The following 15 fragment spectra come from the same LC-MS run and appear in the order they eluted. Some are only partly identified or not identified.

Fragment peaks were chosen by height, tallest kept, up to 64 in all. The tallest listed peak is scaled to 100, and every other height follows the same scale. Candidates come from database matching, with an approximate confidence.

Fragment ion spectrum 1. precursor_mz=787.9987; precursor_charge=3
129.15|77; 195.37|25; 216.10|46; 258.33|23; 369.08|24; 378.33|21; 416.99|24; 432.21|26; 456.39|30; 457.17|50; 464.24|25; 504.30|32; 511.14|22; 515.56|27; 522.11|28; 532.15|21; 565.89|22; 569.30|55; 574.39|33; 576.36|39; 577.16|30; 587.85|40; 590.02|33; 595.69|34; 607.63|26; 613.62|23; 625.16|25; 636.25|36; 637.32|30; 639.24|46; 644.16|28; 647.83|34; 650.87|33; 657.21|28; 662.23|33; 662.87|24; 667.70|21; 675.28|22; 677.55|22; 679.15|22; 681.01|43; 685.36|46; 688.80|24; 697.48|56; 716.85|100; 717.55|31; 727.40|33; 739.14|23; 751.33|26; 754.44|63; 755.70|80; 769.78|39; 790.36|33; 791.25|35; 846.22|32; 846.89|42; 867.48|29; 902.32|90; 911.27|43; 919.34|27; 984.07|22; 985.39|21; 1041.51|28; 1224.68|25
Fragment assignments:
mz,ion
432.21,y3
569.30,y4
697.48,y5
754.44,y6
1041.51,y9
636.25,y15^3
457.17,b4
532.15,b8^2
755.70,parent-H3PO4^3
Rank 1: ISKQET[Phospho]S[Phospho]EEEDTAGKHEQR (prob. 0.55) or IS[Phospho]KQETS[Phospho]EEEDTAGKHEQR (prob. 0.15) or IS[Phospho]KQET[Phospho]SEEEDTAGKHEQR (prob. 0.15) or ISKQETS[Phospho]EEEDT[Phospho]AGKHEQR (prob. 0.05)

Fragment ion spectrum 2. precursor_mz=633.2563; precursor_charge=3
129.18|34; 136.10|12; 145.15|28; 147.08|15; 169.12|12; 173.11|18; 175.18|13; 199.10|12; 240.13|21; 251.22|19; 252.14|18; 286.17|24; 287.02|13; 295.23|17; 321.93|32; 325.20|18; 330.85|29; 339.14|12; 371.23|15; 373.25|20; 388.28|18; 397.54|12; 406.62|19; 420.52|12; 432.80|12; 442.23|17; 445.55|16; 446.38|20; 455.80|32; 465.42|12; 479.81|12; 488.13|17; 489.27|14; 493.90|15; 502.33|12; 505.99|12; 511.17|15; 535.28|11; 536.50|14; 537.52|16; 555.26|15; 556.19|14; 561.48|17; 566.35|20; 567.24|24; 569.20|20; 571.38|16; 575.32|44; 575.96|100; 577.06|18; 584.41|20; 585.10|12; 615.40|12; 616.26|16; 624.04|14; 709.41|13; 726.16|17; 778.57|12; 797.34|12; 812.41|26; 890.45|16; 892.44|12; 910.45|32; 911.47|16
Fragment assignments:
mz,ion
812.41,y6
251.22,b2
502.33,b4
295.23,b5^2
890.45,b8
175.18,y2-H3PO4
910.45,y8-H3PO4
455.80,y8-H3PO4^2
571.38,b5-H2O
388.28,y3 or b3
Rank 1: LHHNSVSDPVKS[Phospho]EDS[Phospho]S (prob. 0.70) or LHHNSVSDPVKSEDS[Phospho]S[Phospho] (prob. 0.15) or LHHNSVSDPVKS[Phospho]EDSS[Phospho] (prob. 0.05)

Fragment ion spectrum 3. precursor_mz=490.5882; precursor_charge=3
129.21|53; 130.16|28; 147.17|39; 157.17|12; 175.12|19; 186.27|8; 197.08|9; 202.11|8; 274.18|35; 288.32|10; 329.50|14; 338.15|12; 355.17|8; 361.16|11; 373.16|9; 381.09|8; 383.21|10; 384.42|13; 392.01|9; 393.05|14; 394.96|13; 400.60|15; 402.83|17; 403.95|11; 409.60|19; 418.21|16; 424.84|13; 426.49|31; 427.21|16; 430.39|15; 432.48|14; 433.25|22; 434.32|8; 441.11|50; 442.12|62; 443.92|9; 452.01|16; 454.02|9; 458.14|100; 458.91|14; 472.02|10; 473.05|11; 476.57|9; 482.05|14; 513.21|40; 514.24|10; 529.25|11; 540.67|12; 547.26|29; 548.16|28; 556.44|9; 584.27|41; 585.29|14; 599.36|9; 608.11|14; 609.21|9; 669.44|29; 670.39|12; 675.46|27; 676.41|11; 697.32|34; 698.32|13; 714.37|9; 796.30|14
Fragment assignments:
mz,ion
147.17,y1
361.16,y3
547.26,y5
274.18,y5^2
675.46,y6
394.96,y7^2
430.39,y8^2
513.21,b5-H3PO4
584.27,b6-H3PO4
697.32,b7-H3PO4
129.21,a1 or y1-H2O
338.15,y6^2 or b10-H3PO4^3
442.12,b12^3 or b9-H3PO4^2
458.14,parent-H3PO4^3
514.24,b5-H3PO4 M+1
585.29,b6-H3PO4 M+1
676.41,y6 M+1
698.32,b7-H3PO4 M+1
Rank 1: RS[Phospho]ASEAIKGETLK (prob. 0.55) or RSAS[Phospho]EAIKGETLK (prob. 0.40)

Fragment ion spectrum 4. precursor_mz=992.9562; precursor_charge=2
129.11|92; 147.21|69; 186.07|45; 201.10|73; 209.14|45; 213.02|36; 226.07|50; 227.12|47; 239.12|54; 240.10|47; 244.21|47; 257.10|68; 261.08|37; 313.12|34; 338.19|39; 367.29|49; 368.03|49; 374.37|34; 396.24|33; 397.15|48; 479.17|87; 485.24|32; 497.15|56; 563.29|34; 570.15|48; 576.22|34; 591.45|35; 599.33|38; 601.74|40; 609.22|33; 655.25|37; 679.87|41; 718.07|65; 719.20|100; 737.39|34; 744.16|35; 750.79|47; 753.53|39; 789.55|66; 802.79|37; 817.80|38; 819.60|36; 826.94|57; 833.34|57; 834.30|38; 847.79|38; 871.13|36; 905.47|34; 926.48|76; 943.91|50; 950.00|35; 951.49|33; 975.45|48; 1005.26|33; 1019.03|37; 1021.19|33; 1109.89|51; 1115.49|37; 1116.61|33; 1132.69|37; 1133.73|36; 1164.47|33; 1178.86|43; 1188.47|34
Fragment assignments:
mz,ion
147.21,y1
261.08,y2
374.37,y3
576.22,y5
679.87,y11^2
257.10,b2
129.11,y1-H2O
239.12,b2-H2O
737.39,b7-H2O
871.13,b16-H3PO4^2
943.91,parent-H3PO4^2
Rank 1: QQGVTIKNDT[Phospho]EDDSINK (prob. 0.55) or QQGVTIKNDTEDDS[Phospho]INK (prob. 0.40)

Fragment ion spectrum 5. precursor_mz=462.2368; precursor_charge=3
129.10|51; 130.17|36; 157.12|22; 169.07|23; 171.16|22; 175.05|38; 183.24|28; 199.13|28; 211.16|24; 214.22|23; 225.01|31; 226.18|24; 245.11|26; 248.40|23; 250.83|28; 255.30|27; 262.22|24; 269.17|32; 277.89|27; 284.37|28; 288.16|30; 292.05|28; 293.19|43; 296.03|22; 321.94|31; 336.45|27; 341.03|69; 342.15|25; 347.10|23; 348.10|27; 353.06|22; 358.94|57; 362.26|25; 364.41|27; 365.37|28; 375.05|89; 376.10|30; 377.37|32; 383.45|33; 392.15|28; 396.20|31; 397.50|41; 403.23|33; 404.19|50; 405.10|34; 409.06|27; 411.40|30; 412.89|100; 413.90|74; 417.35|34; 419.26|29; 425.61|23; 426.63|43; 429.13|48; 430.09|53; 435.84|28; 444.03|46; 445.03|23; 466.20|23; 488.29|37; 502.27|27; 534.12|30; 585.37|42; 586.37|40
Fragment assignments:
mz,ion
175.05,y1
262.22,y2
488.29,y4
585.37,y5
502.27,y10^2
157.12,y1-H2O
199.13,b2-NH3
245.11,y2-NH3 or y4^2
Rank 1: SKS[Phospho]SGVSSPLLSR (prob. 0.25) or SKSS[Phospho]GVSSPLLSR (prob. 0.20) or SKSSGVS[Phospho]SPLLSR (prob. 0.20) or S[Phospho]KSSGVSSPLLSR (prob. 0.20)

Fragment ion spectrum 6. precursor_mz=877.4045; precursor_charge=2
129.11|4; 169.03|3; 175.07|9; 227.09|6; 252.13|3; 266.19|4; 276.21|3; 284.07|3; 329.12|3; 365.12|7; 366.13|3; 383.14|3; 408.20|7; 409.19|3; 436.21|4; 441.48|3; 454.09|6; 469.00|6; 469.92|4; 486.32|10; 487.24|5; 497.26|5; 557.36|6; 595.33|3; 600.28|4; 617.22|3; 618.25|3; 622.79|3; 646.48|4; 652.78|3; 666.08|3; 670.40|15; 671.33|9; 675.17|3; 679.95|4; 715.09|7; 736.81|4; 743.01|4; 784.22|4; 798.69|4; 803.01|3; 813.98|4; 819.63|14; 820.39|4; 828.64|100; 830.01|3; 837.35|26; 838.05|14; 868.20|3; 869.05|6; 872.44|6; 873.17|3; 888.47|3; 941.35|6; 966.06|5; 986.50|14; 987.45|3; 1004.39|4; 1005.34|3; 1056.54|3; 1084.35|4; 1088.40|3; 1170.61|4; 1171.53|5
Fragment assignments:
mz,ion
175.07,y1
486.32,y4
557.36,y5
670.40,y6
872.44,y8
600.28,b6
1084.35,b10
1056.54,y10-H3PO4
784.22,b8-H3PO4
986.50,b10-H3PO4
1170.61,b12-H3PO4
828.64,parent-H3PO4^2
987.45,b10-H3PO4 M+1
Rank 1: SNGANRDS[Phospho]SDLAPTLR (prob. 0.90) or SNGANRDSS[Phospho]DLAPTLR (prob. 0.05)
Modified residues: phosphorylation on S8
Share of listed intensity explained: 42%
Stretches of unproven order: S1-R6, D7-S8, S9-D10, P13-L15

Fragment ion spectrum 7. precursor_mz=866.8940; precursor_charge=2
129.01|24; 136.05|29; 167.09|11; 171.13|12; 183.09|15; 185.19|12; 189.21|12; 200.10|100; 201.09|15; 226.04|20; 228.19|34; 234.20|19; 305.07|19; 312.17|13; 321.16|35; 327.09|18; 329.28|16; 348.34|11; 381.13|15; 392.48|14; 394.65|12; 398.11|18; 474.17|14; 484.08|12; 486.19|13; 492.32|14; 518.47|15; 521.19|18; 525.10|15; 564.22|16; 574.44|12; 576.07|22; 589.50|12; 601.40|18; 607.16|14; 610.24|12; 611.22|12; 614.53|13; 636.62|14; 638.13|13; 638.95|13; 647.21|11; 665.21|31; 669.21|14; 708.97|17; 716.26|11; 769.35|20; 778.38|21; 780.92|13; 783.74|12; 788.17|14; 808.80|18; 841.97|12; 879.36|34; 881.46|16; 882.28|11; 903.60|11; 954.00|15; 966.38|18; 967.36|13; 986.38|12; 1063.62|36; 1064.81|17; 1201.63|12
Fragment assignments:
mz,ion
234.20,y2
321.16,y3
564.22,y5
665.21,y6
778.38,y7
879.36,y8
966.38,y9
1063.62,y10
228.19,b2
329.28,b3
129.01,y1-H2O
647.21,y6-H2O
312.17,b3-NH3
398.11,b4-H2O
486.19,b5-NH3
669.21,b7-H3PO4
200.10,a2
967.36,y9 M+1
1064.81,y10 M+1
Rank 1: NITSSS[Phospho]PSTITNESSK (prob. 0.80) or NITSS[Phospho]SPSTITNESSK (prob. 0.10) or NITS[Phospho]SSPSTITNESSK (prob. 0.05)

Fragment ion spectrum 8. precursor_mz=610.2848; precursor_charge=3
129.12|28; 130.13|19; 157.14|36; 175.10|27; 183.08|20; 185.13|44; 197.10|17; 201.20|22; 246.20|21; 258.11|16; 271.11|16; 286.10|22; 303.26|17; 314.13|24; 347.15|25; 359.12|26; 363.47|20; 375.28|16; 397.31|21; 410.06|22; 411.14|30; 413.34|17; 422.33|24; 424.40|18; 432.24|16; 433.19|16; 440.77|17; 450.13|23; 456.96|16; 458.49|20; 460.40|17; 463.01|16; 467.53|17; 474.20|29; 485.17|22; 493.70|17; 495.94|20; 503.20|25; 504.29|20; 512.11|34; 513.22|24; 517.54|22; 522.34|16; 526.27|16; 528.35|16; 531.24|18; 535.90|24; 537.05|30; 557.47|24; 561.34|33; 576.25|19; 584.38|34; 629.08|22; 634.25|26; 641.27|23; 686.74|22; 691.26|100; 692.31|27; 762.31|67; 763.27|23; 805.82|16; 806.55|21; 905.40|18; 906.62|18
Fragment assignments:
mz,ion
175.10,y1
246.20,y2
303.26,y3
432.24,y4
503.20,y5
634.25,y6
691.26,y7
762.31,y8
185.13,b2
641.27,b7-H3PO4
258.11,a3
157.14,a2 or y1-H2O
485.17,y5-H2O or b10-H3PO4^2
692.31,y7 M+1
763.27,y8 M+1
Rank 1: SPTKS[Phospho]SATNLAGMAEGAR (prob. 0.30) or SPTKSS[Phospho]ATNLAGMAEGAR (prob. 0.30) or SPTKSSAT[Phospho]NLAGMAEGAR (prob. 0.25) or S[Phospho]PTKSSATNLAGMAEGAR (prob. 0.10)

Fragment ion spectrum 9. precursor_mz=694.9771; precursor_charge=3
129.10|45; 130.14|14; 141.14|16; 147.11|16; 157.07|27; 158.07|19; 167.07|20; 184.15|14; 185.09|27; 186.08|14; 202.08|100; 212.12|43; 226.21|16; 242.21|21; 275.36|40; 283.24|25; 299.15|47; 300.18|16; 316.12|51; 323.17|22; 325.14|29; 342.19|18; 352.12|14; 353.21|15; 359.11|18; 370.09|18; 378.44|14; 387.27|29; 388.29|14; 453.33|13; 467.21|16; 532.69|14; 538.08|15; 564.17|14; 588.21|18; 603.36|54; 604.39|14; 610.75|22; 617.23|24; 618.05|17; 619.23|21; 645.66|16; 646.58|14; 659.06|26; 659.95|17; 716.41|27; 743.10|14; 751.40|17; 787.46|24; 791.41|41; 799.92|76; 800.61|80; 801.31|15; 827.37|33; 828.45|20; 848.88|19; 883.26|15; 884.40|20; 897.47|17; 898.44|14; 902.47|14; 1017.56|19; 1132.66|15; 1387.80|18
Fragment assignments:
mz,ion
147.11,y1
275.36,y2
388.29,y3
603.36,y5
716.41,y6
787.46,y7
902.47,y8
1017.56,y9
1132.66,y10
378.44,y10^3
800.61,y14^2
884.40,y16^2
202.08,b2
316.12,b3
387.27,b4
129.10,y1-H2O
659.06,y12-H3PO4^2
751.40,y14-H3PO4^2
791.41,y14-H2O^2
184.15,b2-H2O
185.09,b2-NH3
370.09,b4-NH3
467.21,b5-NH3 or b9-H2O^2
604.39,y5 M+1
Rank 1: SNNAPNAS[Phospho]DDDDALSQLKK (prob. 0.99)
Modified residues: phosphorylation on S8
Share of listed intensity explained: 47%
Stretches of unproven order: S1-N2, N6-D9, S15-Q16

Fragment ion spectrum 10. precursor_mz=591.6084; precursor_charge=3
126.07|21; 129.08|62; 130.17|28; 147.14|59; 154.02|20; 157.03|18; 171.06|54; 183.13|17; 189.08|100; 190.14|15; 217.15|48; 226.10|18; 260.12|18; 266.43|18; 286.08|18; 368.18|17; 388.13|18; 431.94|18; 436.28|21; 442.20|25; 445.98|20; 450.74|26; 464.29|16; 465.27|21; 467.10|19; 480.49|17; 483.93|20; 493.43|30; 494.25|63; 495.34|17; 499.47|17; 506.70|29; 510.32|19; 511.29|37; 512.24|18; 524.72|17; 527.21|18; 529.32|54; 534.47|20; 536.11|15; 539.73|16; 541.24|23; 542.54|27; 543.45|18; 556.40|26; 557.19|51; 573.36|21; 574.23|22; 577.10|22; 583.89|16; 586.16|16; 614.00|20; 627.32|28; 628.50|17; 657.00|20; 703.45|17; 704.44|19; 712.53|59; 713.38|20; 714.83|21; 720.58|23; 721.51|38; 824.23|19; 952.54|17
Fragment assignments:
mz,ion
147.14,y1
260.12,y2
627.32,y5
714.83,y12^2
217.15,b2
467.10,b8^2
129.08,y1-H2O
529.32,y5-H3PO4
189.08,a2
Rank 1: SEQSNKEEDVSS[Phospho]LIK (prob. 0.80) or SEQSNKEEDVS[Phospho]SLIK (prob. 0.20)

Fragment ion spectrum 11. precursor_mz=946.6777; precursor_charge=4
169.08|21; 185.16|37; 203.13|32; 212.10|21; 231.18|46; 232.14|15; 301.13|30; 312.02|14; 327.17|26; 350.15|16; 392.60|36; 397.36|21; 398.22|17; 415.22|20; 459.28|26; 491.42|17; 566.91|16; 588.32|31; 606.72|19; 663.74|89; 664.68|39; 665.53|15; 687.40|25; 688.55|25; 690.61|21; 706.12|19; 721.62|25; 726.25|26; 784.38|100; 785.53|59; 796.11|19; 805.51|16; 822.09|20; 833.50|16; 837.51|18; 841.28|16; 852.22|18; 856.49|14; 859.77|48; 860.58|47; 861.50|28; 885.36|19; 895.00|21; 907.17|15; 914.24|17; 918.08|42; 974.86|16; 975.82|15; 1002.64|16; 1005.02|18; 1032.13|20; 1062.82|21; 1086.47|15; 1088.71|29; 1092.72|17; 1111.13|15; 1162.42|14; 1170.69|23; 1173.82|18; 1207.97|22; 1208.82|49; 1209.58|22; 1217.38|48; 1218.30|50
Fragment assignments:
mz,ion
232.14,y2
459.28,y4
588.32,y5
687.40,y6
784.38,y7
885.36,y8
1086.47,y10
1217.38,y22^2
231.18,b2
415.22,b4-H3PO4
203.13,a2
785.53,y7 M+1
Rank 1: TETT[Phospho]PDNVGQDIPVNAHSVHEEC[Carbamidomethyl]SSNTPVEINGR (prob. 0.60) or TET[Phospho]TPDNVGQDIPVNAHSVHEEC[Carbamidomethyl]SSNTPVEINGR (prob. 0.15) or TETTPDNVGQDIPVNAHS[Phospho]VHEEC[Carbamidomethyl]SSNTPVEINGR (prob. 0.10)

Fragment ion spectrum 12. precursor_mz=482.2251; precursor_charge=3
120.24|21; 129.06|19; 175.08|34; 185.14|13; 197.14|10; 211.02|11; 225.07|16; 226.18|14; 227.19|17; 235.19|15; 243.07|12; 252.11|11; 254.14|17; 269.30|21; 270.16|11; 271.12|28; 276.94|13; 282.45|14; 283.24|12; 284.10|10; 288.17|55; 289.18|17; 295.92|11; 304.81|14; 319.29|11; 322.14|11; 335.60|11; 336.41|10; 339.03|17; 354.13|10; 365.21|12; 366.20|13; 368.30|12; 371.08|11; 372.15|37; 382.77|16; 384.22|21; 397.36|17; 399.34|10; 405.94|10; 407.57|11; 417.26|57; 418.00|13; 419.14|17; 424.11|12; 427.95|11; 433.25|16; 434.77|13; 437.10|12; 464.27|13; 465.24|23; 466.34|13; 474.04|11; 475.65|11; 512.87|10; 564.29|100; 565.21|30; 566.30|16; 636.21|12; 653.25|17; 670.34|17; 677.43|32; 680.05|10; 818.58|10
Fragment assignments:
mz,ion
175.08,y1
288.17,y2
417.26,y3
564.29,y4
677.43,y5
243.07,b2
225.07,b2-H2O
335.60,b6-H3PO4^2
271.12,y2-NH3 or b5-H3PO4^2
565.21,y4 M+1
Rank 1: NKNDS[Phospho]ELFELR (prob. 0.99)
Modified residues: phosphorylation on S5
Share of listed intensity explained: 33%
Stretches of unproven order: N1-K2, N3-E6

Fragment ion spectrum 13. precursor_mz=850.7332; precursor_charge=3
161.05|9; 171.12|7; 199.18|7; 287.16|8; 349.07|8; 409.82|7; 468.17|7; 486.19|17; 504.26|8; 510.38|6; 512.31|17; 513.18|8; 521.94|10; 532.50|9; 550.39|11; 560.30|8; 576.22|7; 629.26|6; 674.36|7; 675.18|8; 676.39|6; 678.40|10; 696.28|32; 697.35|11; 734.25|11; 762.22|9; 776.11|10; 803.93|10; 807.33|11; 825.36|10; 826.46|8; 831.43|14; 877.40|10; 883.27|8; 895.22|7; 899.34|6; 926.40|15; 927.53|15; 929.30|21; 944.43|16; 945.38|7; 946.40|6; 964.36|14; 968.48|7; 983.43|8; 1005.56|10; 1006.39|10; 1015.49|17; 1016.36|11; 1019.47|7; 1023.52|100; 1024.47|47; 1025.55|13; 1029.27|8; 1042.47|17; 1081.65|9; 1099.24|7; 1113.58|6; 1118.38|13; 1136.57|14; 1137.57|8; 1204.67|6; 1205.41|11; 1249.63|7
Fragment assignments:
mz,ion
486.19,y4
825.36,y7
926.40,y8
1023.52,y9
512.31,y9^2
1136.57,y10
1249.63,y11
521.94,y14^3
468.17,y4-H2O
678.40,y6-H2O
807.33,y7-H2O
1005.56,y9-H2O
1006.39,y9-NH3
171.12,b2-H3PO4
1019.47,b9-H3PO4
1099.24,b9-H2O
803.93,b14-H2O^2
696.28,y6 or b6
1024.47,y9 M+1
1137.57,y10 M+1
Rank 1: ST[Phospho]PSDQYEEIAIIPTEPLHSDK (prob. 0.60) or S[Phospho]TPSDQYEEIAIIPTEPLHSDK (prob. 0.20) or STPS[Phospho]DQYEEIAIIPTEPLHSDK (prob. 0.10)

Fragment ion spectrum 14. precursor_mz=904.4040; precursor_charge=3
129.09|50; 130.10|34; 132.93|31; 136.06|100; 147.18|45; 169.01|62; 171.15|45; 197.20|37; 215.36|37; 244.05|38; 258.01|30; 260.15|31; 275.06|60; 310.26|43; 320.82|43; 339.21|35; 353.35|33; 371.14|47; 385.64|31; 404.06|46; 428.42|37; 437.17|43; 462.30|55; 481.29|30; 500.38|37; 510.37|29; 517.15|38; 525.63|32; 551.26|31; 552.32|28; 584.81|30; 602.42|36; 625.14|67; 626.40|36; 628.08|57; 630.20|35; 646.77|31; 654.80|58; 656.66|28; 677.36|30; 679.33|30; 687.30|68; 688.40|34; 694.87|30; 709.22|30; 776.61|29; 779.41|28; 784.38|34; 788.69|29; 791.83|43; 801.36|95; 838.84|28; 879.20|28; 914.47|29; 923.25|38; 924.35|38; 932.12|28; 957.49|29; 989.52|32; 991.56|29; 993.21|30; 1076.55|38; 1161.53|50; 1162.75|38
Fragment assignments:
mz,ion
147.18,y1
260.15,y2
517.15,y4
630.20,y5
687.30,y6
801.36,y7
914.47,y8
1161.53,y10
258.01,a3
136.06,imm(Y)
688.40,y6 M+1
Rank 1: STPVLYNC[Carbamidomethyl]ENEY[Phospho]SC[Carbamidomethyl]INGIQELK (prob. 0.25) or STPVLYNC[Carbamidomethyl]ENEYS[Phospho]C[Carbamidomethyl]INGIQELK (prob. 0.20) or ST[Phospho]PVLYNC[Carbamidomethyl]ENEYSC[Carbamidomethyl]INGIQELK (prob. 0.20) or S[Phospho]TPVLYNC[Carbamidomethyl]ENEYSC[Carbamidomethyl]INGIQELK (prob. 0.10)

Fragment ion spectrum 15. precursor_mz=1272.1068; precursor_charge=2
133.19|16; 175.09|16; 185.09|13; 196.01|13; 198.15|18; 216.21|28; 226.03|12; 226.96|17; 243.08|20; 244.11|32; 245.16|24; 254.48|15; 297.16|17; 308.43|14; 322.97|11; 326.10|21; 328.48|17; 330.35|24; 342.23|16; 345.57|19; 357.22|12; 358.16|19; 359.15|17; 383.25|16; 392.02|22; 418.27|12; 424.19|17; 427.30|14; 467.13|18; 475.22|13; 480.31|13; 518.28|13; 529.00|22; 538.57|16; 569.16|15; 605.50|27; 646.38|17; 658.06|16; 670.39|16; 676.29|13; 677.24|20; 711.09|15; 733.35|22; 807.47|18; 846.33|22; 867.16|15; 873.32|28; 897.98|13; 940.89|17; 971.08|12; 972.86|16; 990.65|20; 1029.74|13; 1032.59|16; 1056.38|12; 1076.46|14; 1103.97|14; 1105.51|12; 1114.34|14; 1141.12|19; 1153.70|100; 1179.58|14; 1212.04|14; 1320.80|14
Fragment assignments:
mz,ion
175.09,y1
518.28,y4
646.38,y5
733.35,y6
846.33,y7
1056.38,y9
1153.70,y10
1320.80,y11
216.21,b2
330.35,b3
427.30,b4
198.15,b2-H2O
670.39,b6-NH3
1032.59,b9-NH3
Rank 1: NTNPFINTFSSS[Phospho]PPILSQEVDR (prob. 0.75) or NTNPFINTFS[Phospho]SSPPILSQEVDR (prob. 0.10) or NTNPFINTFSS[Phospho]SPPILSQEVDR (prob. 0.10) or NTNPFINT[Phospho]FSSSPPILSQEVDR (prob. 0.05)

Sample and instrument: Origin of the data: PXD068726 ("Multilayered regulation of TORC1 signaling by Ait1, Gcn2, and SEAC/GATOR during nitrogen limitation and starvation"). Sample origin: Saccharomyces cerevisiae. The protease used was trypsin. The instrument in this experiment was Orbitrap Fusion Lumos. Fragment tolerance: 0.5 m/z.